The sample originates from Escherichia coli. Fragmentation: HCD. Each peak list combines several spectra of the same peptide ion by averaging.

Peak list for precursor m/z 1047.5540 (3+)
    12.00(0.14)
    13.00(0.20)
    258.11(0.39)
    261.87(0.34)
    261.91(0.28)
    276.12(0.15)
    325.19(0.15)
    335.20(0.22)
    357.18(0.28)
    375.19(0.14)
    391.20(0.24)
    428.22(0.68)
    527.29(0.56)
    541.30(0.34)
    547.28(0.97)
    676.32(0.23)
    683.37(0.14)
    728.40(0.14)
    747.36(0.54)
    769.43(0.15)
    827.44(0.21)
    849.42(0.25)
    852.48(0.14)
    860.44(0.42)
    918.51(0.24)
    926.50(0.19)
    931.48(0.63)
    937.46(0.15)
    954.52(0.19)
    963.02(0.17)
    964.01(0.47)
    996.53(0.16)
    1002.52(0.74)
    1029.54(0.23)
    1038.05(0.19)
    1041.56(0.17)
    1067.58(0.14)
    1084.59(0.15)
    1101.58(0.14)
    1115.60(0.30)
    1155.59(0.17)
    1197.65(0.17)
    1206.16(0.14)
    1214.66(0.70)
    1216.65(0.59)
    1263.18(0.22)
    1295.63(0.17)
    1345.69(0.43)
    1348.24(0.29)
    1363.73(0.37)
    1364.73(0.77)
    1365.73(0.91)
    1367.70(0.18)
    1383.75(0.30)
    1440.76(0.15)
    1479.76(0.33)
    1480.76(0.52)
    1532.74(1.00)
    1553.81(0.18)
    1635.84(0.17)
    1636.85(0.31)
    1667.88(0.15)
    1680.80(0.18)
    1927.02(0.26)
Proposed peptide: SSTVAGLNGWKIPELNKETLAAIAEPDSTK, probability 0.99
Modifications: none
Intensity explained: 50%
Bond coverage: 20 of 29
Residues the ladder does not order: S1-T3, G6-L7, G9-W10, P13-E14, L15-N16, P26-D27, S28-K30
Fragment matches:
    12.00(0.14) ?
    13.00(0.20) ?
    258.11(0.39) b3-H2O+
    261.87(0.34) ?
    261.91(0.28) ?
    276.12(0.15) b3+
    325.19(0.15) ?
    335.20(0.22) y3+
    357.18(0.28) b4-H2O+
    375.19(0.14) b4+
    391.20(0.24) ?
    428.22(0.68) b5-H2O+
    527.29(0.56) ?
    541.30(0.34) ?
    547.28(0.97) y5+
    676.32(0.23) y6+
    683.37(0.14) ?
    728.40(0.14) ?
    747.36(0.54) y7+
    769.43(0.15) ?
    827.44(0.21) ?
    849.42(0.25) ?
    852.48(0.14) ?
    860.44(0.42) y8+
    918.51(0.24) ?
    926.50(0.19) ?
    931.48(0.63) y9+
    937.46(0.15) ?
    954.52(0.19) ?
    963.02(0.17) b18++
    964.01(0.47) y18++
    996.53(0.16) ?
    1002.52(0.74) y10+
    1029.54(0.23) ?
    1038.05(0.19) ?
    1041.56(0.17) parent-H2O+++
    1067.58(0.14) ?
    1084.59(0.15) y20++
    1101.58(0.14) b11+
    1115.60(0.30) y11+
    1155.59(0.17) ?
    1197.65(0.17) ?
    1206.16(0.14) y22++
    1214.66(0.70) b12+
    1216.65(0.59) y12+
    1263.18(0.22) y23++
    1295.63(0.17) ?
    1345.69(0.43) y13+
    1348.24(0.29) y25++
    1363.73(0.37) ?
    1364.73(0.77) ?
    1365.73(0.91) ?
    1367.70(0.18) ?
    1383.75(0.30) y26++
    1440.76(0.15) b14+
    1479.76(0.33) ?
    1480.76(0.52) ?
    1532.74(1.00) ?
    1553.81(0.18) ?
    1635.84(0.17) ?
    1636.85(0.31) ?
    1667.88(0.15) b16+
    1680.80(0.18) ?
    1927.02(0.26) y18+